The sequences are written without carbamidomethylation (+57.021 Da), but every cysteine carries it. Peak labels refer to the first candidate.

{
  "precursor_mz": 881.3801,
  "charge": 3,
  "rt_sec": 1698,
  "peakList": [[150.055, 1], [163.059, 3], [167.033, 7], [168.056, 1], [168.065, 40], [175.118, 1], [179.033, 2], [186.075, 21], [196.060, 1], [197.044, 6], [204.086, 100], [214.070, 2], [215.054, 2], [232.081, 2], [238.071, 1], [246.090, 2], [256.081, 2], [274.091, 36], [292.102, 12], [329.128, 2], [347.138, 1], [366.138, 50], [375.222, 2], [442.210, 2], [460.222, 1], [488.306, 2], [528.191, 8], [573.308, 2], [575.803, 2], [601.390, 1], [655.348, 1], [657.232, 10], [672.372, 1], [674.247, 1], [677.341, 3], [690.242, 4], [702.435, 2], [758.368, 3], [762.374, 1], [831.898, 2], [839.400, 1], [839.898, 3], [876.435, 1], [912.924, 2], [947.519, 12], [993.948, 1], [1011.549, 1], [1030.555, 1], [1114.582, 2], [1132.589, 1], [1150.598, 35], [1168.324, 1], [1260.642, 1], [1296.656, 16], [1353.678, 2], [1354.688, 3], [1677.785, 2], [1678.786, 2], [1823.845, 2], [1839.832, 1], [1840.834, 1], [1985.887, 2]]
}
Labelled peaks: 375.222 is y3 +VEK, 488.306 is y4 +L, 601.390 is y5 +L, 702.435 is y6 +T, 246.090 is b2 +NM, 347.138 is b3 +T, 460.222 is b4 +L, 573.308 is b5 +L, 672.372 is b6 +V, 329.128 is b3-18, 442.210 is b4-18, 655.348 is b6-17, 168.065 is oxonium HexNAc-2H2O, 186.075 is oxonium HexNAc-H2O, 204.086 is oxonium HexNAc, 274.091 is oxonium NeuAc-H2O, 292.102 is oxonium NeuAc, 366.138 is oxonium HexHexNAc, 528.191 is oxonium Hex2HexNAc, 575.803 is Y1(2+), 657.232 is oxonium HexHexNAcNeuAc, 677.341 is Y2(2+), 758.368 is Y3(2+), 839.400 is Y4(2+), 947.519 is Y0, 1150.598 is Y1, 1296.656 is Y1+Fuc, 1353.678 is Y2, 1677.785 is Y4, 1839.832 is Y5, 839.898 is Y4(2+) iso1, 1354.688 is Y2 iso1, 1678.786 is Y4 iso1, 1840.834 is Y5 iso1
Candidate: N[+1694.6027]MTLLVEK
Est. probability: 90%
Other candidates: none close
Mods: an N-glycan of composition HexNAc3Hex4Fuc1NeuAc1 on N1; Calculated monoisotopic mass: 2641.1185 Da; Matched intensity: 88%; Cleavages seen: 5 of 7; Observed mass: 2641.118 Da; Residues the ladder does not order: N1-M2, E7-K8

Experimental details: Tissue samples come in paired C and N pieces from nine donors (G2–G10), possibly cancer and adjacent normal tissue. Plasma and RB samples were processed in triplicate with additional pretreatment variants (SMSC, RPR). Digested with trypsin. Method used for fragmentation: HCD.